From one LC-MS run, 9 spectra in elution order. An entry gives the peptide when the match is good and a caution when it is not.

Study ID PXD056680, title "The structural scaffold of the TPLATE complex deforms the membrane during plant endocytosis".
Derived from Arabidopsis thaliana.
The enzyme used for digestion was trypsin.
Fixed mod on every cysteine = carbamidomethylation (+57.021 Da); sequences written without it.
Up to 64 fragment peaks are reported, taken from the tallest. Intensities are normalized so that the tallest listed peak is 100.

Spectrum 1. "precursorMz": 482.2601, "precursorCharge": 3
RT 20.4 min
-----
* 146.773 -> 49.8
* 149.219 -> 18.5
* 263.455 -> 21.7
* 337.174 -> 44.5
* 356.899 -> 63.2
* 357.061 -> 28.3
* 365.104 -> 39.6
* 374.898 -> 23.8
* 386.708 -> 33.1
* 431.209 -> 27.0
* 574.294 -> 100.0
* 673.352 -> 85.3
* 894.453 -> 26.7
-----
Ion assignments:
  574.29 y6+
  673.35 b6+
  337.17 b6++
  386.71 b7++ +V
First choice: LEHGVHVVSGTPGR (toss-up)
Observed mass: 1443.758 Da

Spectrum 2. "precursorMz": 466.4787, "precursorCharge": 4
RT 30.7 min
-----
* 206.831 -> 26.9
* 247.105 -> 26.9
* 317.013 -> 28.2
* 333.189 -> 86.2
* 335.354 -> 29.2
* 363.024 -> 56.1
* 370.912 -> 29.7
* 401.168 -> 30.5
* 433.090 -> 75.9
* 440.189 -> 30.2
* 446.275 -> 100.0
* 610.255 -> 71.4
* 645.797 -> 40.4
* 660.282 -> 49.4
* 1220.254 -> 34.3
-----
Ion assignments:
  333.19 y3+ +ASR
  446.28 y4+ +L
  610.26 b12++
  440.19 b13+++ +V
First choice: SNDPHGLHCSGGVVLASR (toss-up)
Observed mass: 1861.886 Da

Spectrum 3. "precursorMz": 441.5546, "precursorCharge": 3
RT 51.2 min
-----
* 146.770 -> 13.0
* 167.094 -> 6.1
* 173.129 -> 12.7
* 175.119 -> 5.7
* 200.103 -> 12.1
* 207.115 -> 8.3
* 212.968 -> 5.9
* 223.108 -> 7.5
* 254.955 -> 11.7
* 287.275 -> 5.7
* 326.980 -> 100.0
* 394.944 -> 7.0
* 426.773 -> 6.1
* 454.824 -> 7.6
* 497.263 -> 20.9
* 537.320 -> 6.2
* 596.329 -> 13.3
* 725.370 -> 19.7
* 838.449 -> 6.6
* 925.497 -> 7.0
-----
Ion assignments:
  175.12 y1+ +R
  497.26 y5+
  596.33 y6+ +V
  725.37 y7+ +E
  838.45 y8+ +L
  925.50 y9+ +S
  207.12 a2+
First choice: FSYSLEVGAHGR (near certain)
Precursor mass error: +0.4 ppm | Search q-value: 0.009 | Observed mass: 1321.642 Da | Order taken from the database: F1-Y3, G8-G11

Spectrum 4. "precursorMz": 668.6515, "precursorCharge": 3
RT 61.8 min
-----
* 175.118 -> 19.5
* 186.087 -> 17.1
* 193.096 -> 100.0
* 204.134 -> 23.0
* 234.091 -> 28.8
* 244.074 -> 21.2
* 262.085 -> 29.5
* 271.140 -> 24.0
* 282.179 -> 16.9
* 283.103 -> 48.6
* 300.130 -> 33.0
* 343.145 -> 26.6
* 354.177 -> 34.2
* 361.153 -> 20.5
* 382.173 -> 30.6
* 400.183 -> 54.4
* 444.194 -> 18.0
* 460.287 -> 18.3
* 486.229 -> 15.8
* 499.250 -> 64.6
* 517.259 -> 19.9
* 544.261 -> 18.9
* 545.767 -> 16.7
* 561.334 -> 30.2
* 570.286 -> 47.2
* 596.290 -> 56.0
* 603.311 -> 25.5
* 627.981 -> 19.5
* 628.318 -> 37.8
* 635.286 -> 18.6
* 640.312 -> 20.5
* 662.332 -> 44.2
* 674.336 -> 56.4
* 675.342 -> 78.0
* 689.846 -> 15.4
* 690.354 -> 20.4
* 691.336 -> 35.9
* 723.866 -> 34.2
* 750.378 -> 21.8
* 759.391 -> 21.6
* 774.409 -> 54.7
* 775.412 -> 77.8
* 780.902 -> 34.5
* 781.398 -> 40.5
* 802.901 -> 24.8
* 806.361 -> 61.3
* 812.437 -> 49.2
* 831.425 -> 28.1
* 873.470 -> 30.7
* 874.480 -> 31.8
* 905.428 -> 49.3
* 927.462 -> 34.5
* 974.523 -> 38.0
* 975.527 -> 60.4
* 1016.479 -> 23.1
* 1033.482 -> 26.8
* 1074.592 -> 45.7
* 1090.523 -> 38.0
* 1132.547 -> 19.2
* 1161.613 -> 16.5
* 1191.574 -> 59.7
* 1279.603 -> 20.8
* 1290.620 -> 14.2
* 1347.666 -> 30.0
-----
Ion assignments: none
First choice: no confident match
Observed mass: 2002.933 Da

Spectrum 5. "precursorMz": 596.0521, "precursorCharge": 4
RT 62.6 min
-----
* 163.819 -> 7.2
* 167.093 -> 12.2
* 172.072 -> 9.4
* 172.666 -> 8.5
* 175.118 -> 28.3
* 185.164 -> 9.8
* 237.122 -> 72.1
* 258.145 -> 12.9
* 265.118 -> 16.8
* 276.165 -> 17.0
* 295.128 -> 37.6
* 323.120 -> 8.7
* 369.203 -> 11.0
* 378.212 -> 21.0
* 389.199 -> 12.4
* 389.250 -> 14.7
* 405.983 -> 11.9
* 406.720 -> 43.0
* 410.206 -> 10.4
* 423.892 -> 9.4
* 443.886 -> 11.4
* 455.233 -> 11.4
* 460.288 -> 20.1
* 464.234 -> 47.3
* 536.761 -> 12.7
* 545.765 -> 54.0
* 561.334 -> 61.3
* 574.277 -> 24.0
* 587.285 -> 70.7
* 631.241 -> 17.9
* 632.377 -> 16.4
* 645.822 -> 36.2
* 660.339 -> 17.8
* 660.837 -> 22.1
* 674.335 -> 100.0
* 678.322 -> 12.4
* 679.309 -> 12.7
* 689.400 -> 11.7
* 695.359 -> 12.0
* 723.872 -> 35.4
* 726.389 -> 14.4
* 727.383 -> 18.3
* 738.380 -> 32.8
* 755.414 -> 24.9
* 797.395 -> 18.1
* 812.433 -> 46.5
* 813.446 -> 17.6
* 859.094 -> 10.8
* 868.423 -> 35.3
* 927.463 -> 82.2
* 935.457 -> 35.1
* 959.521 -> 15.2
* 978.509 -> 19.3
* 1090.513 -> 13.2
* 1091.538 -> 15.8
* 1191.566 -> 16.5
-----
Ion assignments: none
First choice: none found
Observed mass: 2380.179 Da

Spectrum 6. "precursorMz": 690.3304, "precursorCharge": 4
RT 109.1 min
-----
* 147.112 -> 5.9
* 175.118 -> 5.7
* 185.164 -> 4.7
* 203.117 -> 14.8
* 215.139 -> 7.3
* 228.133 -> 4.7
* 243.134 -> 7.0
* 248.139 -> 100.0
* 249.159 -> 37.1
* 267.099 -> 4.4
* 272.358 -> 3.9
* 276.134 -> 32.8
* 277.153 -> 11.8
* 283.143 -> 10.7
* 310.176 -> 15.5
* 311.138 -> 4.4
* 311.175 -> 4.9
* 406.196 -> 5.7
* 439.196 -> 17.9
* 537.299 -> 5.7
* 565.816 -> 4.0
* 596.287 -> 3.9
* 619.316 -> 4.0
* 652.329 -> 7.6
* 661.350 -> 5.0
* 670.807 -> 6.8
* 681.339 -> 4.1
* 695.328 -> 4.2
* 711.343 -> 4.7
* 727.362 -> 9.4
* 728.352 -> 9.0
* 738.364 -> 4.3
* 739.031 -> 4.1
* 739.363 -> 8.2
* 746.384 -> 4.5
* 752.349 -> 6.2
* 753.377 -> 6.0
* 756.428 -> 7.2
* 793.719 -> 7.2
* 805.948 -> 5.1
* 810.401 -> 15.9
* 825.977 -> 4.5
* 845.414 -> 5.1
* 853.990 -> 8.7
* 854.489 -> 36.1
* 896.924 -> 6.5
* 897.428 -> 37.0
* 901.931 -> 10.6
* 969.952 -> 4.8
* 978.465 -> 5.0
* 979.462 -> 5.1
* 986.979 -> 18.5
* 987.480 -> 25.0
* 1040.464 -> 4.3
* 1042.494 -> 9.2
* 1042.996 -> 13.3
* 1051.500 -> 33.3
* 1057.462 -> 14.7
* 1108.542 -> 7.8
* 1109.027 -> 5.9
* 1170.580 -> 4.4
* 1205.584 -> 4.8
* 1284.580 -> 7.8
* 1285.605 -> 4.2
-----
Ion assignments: none
First choice: unidentified
Observed mass: 2757.292 Da

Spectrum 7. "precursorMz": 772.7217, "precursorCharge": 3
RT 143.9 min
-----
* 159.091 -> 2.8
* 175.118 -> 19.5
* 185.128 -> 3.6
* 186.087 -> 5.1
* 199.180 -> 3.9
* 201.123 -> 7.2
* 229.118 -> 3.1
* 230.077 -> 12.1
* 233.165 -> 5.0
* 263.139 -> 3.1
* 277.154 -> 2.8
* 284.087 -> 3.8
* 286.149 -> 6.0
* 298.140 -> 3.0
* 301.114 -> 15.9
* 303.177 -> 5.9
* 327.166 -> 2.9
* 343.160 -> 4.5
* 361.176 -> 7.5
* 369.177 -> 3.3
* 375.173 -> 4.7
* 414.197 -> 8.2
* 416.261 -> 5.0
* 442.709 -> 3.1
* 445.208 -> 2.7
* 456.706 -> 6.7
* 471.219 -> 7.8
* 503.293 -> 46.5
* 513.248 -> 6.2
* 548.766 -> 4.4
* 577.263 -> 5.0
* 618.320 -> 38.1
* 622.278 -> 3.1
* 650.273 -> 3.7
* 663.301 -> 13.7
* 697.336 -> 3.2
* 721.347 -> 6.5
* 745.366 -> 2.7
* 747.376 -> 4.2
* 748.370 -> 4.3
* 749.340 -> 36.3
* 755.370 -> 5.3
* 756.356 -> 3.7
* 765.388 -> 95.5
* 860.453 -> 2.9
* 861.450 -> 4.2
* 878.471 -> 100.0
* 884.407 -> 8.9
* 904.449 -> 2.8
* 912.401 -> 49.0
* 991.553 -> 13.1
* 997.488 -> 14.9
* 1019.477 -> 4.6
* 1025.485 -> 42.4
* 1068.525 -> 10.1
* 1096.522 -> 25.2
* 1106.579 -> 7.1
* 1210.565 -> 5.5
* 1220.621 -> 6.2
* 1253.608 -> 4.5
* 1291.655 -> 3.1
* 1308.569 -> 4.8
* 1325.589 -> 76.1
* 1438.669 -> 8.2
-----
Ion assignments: none
First choice: unassigned
Observed mass: 2315.143 Da

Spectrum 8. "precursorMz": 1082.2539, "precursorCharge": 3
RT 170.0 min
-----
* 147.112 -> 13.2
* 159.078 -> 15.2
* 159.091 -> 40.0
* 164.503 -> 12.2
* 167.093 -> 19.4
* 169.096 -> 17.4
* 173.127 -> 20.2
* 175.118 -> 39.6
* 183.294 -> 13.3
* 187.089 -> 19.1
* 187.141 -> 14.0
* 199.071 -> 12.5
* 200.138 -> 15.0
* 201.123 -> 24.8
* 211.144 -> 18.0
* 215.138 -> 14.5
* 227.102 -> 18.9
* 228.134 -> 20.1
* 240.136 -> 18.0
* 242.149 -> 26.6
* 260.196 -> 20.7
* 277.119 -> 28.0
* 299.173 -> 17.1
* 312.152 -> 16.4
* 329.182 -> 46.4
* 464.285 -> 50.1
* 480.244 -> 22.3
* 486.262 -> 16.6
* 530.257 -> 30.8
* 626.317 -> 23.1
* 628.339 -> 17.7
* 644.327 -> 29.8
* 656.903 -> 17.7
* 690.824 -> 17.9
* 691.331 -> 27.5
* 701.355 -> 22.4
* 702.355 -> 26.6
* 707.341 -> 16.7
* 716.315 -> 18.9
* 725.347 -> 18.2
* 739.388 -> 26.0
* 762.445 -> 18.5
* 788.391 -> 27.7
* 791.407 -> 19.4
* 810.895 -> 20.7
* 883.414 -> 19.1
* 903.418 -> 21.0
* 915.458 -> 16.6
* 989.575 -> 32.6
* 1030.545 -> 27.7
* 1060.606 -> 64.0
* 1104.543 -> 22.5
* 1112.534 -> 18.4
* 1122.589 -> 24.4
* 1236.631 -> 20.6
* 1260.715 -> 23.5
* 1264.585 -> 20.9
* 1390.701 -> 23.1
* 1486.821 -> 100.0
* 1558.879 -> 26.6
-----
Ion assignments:
  147.11 y1+ +K
  260.20 y2+ +L
  464.29 y4+ +GF
  762.45 y7+ +NAI
  989.58 y9+ +VQ
  1060.61 y10+ +A
  1260.72 y12+ +SL
  1486.82 y14+ +PE
  201.12 b2+ +SL
  329.18 b3+ +Q
  644.33 b6+ +VES
  1104.54 b10+
  312.15 b3-NH3+
  626.32 b6-H2O+
  739.39 b7-H2O+
  173.13 a2+
  242.15 int(AIG)
  299.17 int(AVQ)
First choice: SLQVESIAEFLSAALQAPESLAVQNAIGFLK (very likely)
Precursor mass error: +0.2 ppm | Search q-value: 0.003 | Observed mass: 3243.740 Da | Order taken from the database: S1-L2, V4-S6, I7-F10, L11-A17, P18-E19, S20-L21, V23-Q24, N25-I27, G28-F29

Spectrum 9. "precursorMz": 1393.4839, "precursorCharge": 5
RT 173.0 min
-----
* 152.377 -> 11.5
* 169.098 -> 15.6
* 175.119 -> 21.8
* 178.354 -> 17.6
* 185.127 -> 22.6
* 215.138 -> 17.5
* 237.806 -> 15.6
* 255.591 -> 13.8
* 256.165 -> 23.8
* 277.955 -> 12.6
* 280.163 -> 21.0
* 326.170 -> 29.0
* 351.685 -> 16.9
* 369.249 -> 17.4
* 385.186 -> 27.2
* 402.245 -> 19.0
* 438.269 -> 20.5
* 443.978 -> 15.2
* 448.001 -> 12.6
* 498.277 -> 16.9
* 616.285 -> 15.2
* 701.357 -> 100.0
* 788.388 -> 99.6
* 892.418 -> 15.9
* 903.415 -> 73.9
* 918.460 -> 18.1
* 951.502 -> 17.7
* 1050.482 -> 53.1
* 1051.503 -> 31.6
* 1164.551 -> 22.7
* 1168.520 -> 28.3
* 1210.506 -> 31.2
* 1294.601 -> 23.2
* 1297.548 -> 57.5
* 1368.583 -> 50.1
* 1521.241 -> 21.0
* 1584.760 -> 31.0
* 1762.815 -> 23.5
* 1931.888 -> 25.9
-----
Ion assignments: none
First choice: unassigned
Observed mass: 6962.383 Da